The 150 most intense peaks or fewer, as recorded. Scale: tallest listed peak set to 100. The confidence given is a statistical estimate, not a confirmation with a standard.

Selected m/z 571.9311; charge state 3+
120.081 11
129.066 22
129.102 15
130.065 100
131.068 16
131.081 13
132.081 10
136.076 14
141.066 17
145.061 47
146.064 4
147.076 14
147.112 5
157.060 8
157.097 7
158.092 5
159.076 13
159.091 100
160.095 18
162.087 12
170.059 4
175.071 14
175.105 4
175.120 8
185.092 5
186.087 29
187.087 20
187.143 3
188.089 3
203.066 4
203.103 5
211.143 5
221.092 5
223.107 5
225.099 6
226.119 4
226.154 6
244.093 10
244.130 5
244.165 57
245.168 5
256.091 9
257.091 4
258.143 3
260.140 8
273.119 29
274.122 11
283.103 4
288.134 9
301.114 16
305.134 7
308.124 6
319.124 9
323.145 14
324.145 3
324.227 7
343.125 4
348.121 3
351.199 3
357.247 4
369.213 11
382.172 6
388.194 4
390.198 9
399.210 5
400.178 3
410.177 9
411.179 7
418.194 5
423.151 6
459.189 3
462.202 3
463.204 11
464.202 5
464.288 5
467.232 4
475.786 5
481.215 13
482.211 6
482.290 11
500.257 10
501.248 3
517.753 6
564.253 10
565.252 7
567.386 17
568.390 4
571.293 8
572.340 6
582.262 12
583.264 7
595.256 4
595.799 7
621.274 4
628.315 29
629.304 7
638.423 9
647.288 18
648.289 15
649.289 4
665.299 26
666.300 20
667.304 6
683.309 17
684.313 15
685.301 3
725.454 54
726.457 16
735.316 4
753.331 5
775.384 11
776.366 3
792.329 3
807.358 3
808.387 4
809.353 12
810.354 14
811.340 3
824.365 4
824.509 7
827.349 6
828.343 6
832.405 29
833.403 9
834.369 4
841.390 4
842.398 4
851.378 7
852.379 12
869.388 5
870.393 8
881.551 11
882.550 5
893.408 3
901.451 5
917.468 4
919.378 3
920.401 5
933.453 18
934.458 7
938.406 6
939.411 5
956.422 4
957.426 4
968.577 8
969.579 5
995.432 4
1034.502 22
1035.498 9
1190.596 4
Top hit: GTDSYGVTTGFGATSHR, confident, 99%
PTMs: none; Elemental formula: C72H108N22O27; Monoisotopic mass: 1712.7754 Da; Error: -2.3 ppm; Intensity explained: 17%; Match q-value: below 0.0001; Stretches of unproven order: G1-T2, D3-Y5, G6-V7, G12-A13, S15-H16
Labelled peaks:
mz,ion
628.32,y6
832.41,y8
1034.50,y10
933.45,y9
141.07,b2-H2O
136.08,Y immonium
131.08,a2
159.08,b2
775.38,y7
120.08,F immonium
500.26,y4
833.40,y8 isotope
1035.50,y10 isotope
256.09,b3-H2O
175.12,y1
934.46,y9 isotope
595.80,y12++
517.75,y10++
158.09,y1-NH3
399.21,y3
343.13,b4-H2O
1190.60,y12
467.23,y9++
388.19,y7++
Likely also present: SSSGVSAPLIPK (2+), giving y1 147.11, b2 175.07, y2 244.17, b4 319.12, y3 357.25, b5 418.19, y5 567.39, y6 638.42, y7 725.45, y9 881.55, y10 968.58

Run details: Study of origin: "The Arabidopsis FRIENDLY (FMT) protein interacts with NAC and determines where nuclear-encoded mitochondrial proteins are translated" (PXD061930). Sample origin: Arabidopsis thaliana. Recorded for this sample: material: seedlings; time: 8 days growth, 6 h biotin labelling; medium: liquid medium; extract: streptavidin-purified biotinylated proteins, on-bead trypsin digest. Peptides were produced with trypsin as the protease. MS/MS acquired on Q Exactive Plus.